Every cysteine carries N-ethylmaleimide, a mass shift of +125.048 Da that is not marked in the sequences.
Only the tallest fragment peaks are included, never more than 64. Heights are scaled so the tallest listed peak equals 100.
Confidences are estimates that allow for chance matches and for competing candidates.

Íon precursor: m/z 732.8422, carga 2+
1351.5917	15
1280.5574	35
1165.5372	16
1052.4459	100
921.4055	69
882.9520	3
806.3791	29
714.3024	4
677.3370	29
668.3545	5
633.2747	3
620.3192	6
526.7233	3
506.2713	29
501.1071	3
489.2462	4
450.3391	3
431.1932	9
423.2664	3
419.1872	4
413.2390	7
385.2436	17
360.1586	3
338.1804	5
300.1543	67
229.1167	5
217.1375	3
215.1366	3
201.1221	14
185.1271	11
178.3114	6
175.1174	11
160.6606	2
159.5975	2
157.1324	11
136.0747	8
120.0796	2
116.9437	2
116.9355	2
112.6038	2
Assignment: IADIMDEGNPAYR
Confidence: firm
Mods: none; Monoisotopic mass: 1463.6715 Da; Precursor error: -1.1 ppm; Protein match: Protein kinase-like domain-containing protein (FGENESH: predicted gene_8.143, A0A0K3CIG7); Location: 526-538; Taxon: Rhodotorula toruloides; Order taken from the database: P10-A11
Peak assignments:
136.07 → imm Y
157.13 → a2
175.12 → y1
185.13 → b2
201.12 → int DI-CO
229.12 → int DI
300.15 → b3
338.18 → y2
360.16 → int DIM
385.24 → a4
413.24 → b4
431.19 → int ADIM
489.25 → y4-NH3
506.27 → y4
526.72 → y9²⁺
620.32 → y5
677.34 → y6
806.38 → y7
921.41 → y8
1052.45 → y9
1165.54 → y10
1280.56 → y11
1351.59 → y12

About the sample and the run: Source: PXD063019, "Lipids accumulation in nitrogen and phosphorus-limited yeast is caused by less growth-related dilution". The study covers Yarrowia lipolytica and Rhodotorula toruloides. Conditions of this sample: strain: IFO0880; material: cells; method: label-free data-dependent acquisition, Orbitrap Fusion Lumos. The proteins were cleaved with trypsin. The data were collected using HCD fragmentation.